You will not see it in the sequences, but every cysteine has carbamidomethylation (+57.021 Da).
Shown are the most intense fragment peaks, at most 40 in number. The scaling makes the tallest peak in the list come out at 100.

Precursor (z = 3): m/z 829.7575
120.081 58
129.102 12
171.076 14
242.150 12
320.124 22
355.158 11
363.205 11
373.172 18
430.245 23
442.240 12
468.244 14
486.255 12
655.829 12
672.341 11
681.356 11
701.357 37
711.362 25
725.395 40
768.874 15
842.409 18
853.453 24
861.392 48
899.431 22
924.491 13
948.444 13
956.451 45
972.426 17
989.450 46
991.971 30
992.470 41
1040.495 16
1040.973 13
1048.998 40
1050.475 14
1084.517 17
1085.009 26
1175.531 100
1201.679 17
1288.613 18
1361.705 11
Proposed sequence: unassigned
Precursor neutral mass: 2486.251 Da

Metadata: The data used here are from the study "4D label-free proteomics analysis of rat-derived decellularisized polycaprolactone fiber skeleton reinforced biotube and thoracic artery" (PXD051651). The specimen is from Rattus norvegicus. Proteolysis was carried out with trypsin. Measured on Orbitrap Fusion (HCD).